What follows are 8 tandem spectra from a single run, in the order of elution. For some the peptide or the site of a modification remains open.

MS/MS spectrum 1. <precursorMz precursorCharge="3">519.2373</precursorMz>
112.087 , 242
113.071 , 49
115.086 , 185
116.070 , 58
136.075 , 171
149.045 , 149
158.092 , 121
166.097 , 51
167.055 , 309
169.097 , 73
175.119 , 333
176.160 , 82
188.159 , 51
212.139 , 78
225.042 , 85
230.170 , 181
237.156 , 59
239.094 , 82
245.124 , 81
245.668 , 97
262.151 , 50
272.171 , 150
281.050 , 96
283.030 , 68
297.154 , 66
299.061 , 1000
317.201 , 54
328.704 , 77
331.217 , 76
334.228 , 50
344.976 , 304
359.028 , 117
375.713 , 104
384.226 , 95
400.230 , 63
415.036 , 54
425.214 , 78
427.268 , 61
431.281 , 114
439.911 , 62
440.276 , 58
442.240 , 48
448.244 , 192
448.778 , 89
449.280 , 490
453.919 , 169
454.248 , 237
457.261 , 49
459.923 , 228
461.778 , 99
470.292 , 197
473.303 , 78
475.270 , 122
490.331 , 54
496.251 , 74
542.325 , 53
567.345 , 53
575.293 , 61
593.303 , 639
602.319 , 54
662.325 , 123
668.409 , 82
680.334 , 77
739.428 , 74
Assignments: 175.119 (y1) | 262.151 (y2) | 425.214 (y3) | 496.251 (y4) | 593.303 (y5) | 297.154 (y5++) | 317.201 (b1) | 473.303 (b2) | 237.156 (b2++) | 158.092 (y1-NH3) | 245.124 (y2-NH3) | 575.293 (y5-H2O) | 662.325 (y6-H3PO4) | 542.325 (b3-H3PO4) | 112.087 (imm. R-NH3) | 136.075 (imm. Y) | 230.170 (whole tag)
Candidate sequences:
- [+229.1629]-SRS[+79.9663]RS[+79.9663]PAYSR | 98%
Species: Homo sapiens

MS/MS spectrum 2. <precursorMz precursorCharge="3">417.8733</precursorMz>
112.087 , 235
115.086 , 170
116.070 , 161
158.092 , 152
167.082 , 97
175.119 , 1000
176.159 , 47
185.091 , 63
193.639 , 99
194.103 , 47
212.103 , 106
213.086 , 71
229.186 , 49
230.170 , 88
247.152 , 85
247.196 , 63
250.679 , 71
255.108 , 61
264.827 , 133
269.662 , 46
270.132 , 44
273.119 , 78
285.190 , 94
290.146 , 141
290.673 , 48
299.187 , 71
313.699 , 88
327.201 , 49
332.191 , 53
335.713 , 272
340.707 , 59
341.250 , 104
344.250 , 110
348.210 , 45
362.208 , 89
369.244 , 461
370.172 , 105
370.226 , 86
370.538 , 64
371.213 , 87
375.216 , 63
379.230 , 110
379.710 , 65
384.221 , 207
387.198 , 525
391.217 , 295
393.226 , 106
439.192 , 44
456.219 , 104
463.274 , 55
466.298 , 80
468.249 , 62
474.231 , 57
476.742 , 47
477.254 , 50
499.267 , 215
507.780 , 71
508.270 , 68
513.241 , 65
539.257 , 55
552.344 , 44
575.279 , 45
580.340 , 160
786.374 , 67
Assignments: 175.119 (y1) | 290.146 (y2) | 387.198 (y3) | 194.103 (y3++) | 193.639 (b1++) | 299.187 (b3++) | 158.092 (y1-NH3) | 273.119 (y2-NH3) | 370.172 (y3-NH3) | 456.219 (y4-H3PO4) | 466.298 (b2-NH3) | 580.340 (b3-NH3) | 290.673 (b3-NH3++) | 340.707 (b4-H2O++) | 384.221 (b5-H3PO4++) | 112.087 (imm. R-NH3) | 230.170 (whole tag)
Candidate sequences:
- [+229.1629]-RPNTS[+79.9663]PDR | 55%
- [+229.1629]-RPNT[+79.9663]SPDR | 45%
Species: Homo sapiens

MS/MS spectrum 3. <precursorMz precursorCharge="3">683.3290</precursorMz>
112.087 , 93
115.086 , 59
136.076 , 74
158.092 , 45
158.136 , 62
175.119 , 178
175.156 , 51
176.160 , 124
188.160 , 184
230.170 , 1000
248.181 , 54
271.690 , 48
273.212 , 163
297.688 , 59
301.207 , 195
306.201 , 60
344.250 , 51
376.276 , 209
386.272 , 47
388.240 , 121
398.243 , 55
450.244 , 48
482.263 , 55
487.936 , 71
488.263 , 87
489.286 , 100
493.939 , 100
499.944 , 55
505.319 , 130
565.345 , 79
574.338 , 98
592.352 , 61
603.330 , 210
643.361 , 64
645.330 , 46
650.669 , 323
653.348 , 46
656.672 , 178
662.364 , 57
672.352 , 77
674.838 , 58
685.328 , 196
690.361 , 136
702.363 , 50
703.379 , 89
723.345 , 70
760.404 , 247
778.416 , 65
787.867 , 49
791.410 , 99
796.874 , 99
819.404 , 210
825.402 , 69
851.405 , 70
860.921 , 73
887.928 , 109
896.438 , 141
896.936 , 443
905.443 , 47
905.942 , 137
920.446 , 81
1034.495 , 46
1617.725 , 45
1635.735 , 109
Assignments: 376.276 (y1) | 505.319 (y2) | 301.207 (b1) | 388.240 (b2) | 489.286 (b3) | 603.330 (b4) | 690.361 (b5) | 819.404 (b6) | 920.446 (b7) | 1034.495 (b8) | 574.338 (y3-H3PO4) | 703.379 (y4-H3PO4) | 760.404 (y5-H3PO4) | 825.402 (y13-H3PO4++) | 672.352 (b5-H2O) | 723.345 (b12-H3PO4++) | 787.867 (b13-H3PO4++) | 273.212 (a1) | 662.364 (a5) | 791.410 (a6) | 650.669 (prec-H3PO4+++) | 112.087 (imm. R-NH3) | 230.170 (whole tag)
Candidate sequences:
- [+229.1629]-ASTNSETNRGES[+79.9663]EK[+229.1629] | 85%
- [+229.1629]-ASTNSET[+79.9663]NRGESEK[+229.1629] | 10%
Species: Homo sapiens

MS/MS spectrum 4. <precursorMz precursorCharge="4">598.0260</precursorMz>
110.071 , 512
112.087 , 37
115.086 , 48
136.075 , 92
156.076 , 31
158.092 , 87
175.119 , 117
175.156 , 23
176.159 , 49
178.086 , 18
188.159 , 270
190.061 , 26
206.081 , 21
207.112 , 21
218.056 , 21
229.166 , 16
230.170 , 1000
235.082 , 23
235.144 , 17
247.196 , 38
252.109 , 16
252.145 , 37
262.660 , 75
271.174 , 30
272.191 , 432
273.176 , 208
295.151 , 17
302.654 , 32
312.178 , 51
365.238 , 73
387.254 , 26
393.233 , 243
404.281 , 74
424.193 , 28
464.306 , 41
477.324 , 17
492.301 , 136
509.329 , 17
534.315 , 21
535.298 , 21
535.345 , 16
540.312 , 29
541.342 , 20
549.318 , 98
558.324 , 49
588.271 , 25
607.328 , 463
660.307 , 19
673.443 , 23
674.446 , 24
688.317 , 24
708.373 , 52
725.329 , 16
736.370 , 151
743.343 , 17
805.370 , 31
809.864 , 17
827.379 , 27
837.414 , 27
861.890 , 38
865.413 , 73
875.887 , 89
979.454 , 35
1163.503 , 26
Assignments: 175.119 (y1) | 393.233 (b1) | 492.301 (b2) | 607.328 (b3) | 708.373 (b4) | 736.370 (b7++) | 158.092 (y1-NH3) | 365.238 (a1) | 464.306 (a2) | 112.087 (imm. R-NH3) | 136.075 (imm. Y) | 230.170 (whole tag)
Candidate sequences:
- [+229.1629]-YVDTYK[+229.1629]Y[+79.9663]LEEEY[+79.9663]R | 65%
- [+229.1629]-YVDTY[+79.9663]K[+229.1629]YLEEEY[+79.9663]R | 25%
- [+229.1629]-YVDTY[+79.9663]K[+229.1629]Y[+79.9663]LEEEYR | 5%
Species: Homo sapiens

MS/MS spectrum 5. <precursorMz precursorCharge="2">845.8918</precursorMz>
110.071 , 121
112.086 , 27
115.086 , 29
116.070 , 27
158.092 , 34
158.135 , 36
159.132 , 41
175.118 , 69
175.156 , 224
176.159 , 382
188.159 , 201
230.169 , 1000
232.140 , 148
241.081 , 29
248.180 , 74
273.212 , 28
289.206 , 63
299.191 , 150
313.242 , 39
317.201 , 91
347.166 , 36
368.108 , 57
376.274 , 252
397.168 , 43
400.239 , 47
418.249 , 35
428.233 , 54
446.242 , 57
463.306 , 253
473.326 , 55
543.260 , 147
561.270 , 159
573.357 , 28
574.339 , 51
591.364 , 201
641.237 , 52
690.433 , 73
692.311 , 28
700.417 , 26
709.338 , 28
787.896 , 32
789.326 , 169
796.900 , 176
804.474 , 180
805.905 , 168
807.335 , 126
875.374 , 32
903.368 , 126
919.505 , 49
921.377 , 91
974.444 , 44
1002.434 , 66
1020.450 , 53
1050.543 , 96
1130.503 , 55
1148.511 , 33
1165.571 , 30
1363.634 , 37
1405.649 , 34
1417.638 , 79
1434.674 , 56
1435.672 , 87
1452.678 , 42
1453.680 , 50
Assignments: 376.274 (y1) | 463.306 (y2) | 591.364 (y3) | 690.433 (y4) | 804.474 (y5) | 919.505 (y6) | 1050.543 (y7) | 1165.571 (y8) | 397.168 (b1) | 641.237 (b3) | 573.357 (y3-H2O) | 574.339 (y3-NH3) | 428.233 (b2-H3PO4) | 543.260 (b3-H3PO4) | 789.326 (b5-H3PO4) | 903.368 (b6-H3PO4) | 1002.434 (b7-H3PO4) | 1130.503 (b8-H3PO4) | 796.900 (prec-H3PO4++) | 230.169 (whole tag)
Candidate sequences:
- [+229.1629]-S[+79.9663]EDMDNVQSK[+229.1629] | 99%
Species: Homo sapiens

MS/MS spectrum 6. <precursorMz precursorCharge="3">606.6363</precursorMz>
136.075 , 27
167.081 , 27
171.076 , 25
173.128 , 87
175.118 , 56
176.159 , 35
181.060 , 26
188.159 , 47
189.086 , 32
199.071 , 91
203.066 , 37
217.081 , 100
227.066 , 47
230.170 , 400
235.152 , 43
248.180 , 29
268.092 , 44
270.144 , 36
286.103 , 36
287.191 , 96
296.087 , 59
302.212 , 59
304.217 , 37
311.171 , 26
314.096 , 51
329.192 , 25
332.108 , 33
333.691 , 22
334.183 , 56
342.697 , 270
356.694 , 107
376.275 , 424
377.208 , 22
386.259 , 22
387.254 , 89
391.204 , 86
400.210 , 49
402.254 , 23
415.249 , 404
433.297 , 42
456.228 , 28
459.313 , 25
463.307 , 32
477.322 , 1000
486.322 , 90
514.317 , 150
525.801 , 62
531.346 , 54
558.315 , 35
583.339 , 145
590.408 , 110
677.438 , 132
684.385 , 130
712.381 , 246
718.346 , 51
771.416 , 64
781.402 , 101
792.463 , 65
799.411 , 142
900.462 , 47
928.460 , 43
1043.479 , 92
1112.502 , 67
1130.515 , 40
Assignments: 376.275 (y1) | 477.322 (y2) | 590.408 (y3) | 677.438 (y4) | 792.463 (y5) | 287.191 (b1) | 415.249 (b2) | 514.317 (b3) | 459.313 (y2-H2O) | 583.339 (b4-H3PO4) | 712.381 (b5-H3PO4) | 799.411 (b6-H3PO4) | 928.460 (b7-H3PO4) | 1043.479 (b8-H3PO4) | 1130.515 (b9-H3PO4) | 387.254 (a2) | 486.322 (a3) | 189.086 (internal-ES-CO) | 199.071 (internal-ES-H2O) | 203.066 (internal-DS) | 217.081 (internal-ES) | 314.096 (internal-SED-H2O) | 332.108 (internal-SED) | 230.170 (whole tag)
Candidate sequences:
- [+229.1629]-GQVS[+79.9663]ESEDSITK[+229.1629] | 95%
Species: Homo sapiens

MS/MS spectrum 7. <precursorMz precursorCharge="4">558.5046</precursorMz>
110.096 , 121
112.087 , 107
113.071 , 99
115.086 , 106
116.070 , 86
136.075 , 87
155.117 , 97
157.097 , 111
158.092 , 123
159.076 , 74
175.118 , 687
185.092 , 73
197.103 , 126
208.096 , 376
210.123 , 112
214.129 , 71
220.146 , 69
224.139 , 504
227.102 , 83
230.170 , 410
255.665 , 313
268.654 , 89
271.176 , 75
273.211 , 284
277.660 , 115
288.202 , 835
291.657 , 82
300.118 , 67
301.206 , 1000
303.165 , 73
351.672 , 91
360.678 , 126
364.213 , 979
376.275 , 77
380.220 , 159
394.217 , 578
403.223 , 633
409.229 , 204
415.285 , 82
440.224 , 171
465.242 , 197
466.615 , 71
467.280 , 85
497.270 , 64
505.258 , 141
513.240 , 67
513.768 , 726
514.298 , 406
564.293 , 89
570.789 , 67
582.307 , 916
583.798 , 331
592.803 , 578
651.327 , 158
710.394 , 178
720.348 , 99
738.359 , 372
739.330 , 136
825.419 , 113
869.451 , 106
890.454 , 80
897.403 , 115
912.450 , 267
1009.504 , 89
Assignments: 175.118 (y1) | 288.202 (y2) | 514.298 (y4) | 224.139 (y5+++) | 364.213 (y6++) | 465.242 (y8++) | 513.768 (y9++) | 564.293 (y10++) | 592.803 (y11++) | 301.206 (b1) | 158.092 (y1-NH3) | 271.176 (y2-NH3) | 497.270 (y4-NH3) | 710.394 (y6-NH3) | 825.419 (y7-NH3) | 912.450 (y8-NH3) | 1009.504 (y9-NH3) | 505.258 (y9-NH3++) | 583.798 (y11-H2O++) | 467.280 (b3-H3PO4) | 582.307 (b4-H3PO4) | 273.211 (a1) | 157.097 (internal-PS-CO) | 159.076 (internal-GT) | 185.092 (internal-PS) | 214.129 (internal-GR) | 227.102 (internal-PE) | 300.118 (internal-PSD) | 440.224 (internal-GRPE) | 513.240 (internal-PSDGR) | 112.087 (imm. R-NH3) | 230.170 (whole tag)
Candidate sequences:
- [+229.1629]-APS[+79.9663]DSS[+79.9663]LGTPSDGRPELR | 45%
- [+229.1629]-APS[+79.9663]DS[+79.9663]SLGTPSDGRPELR | 30%
- [+229.1629]-APS[+79.9663]DSSLGT[+79.9663]PSDGRPELR | 15%
Species: Homo sapiens

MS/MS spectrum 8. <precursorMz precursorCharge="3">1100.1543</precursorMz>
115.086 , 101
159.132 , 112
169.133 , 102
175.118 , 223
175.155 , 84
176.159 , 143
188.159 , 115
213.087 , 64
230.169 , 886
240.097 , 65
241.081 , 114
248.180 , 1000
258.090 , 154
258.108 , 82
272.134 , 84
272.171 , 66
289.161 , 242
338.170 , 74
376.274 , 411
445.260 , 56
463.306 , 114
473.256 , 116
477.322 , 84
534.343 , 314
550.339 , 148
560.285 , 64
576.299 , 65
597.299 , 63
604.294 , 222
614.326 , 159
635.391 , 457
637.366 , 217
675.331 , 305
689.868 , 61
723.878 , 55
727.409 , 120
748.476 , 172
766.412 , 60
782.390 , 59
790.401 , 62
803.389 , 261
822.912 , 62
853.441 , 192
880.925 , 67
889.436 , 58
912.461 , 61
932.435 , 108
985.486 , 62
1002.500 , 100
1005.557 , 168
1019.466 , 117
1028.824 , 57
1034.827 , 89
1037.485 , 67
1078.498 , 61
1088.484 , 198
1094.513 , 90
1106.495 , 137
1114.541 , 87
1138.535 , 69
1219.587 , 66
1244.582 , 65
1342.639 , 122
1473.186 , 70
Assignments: 376.274 (y1) | 463.306 (y2) | 550.339 (y3) | 637.366 (y4) | 766.412 (y5) | 853.441 (y6) | 473.256 (b2) | 604.294 (b3) | 675.331 (b4) | 803.389 (b5) | 932.435 (b6) | 1019.466 (b7) | 1106.495 (b8) | 1219.587 (b9) | 1037.485 (y8-H3PO4) | 1138.535 (y9-H3PO4) | 1088.484 (b8-H2O) | 445.260 (a2) | 576.299 (a3) | 1078.498 (a8) | 230.169 (whole tag)
Candidate sequences:
- [+229.1629]-ENMAQESSIQEQGVTSNTS[+79.9663]DSESSSK[+229.1629] | 75%
- [+229.1629]-ENMAQESSIQEQGVTSNT[+79.9663]SDSESSSK[+229.1629] | 10%
- anything else | 15%

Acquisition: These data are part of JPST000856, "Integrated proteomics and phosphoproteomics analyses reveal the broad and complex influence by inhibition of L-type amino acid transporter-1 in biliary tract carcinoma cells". Origin (species): Homo sapiens. The sample: strain: KKU-213; material: biliary tract cancer cells; extract: IMAC phosphopeptide enrichment. The digestion used trypsin. Spectra were acquired on Q Exactive.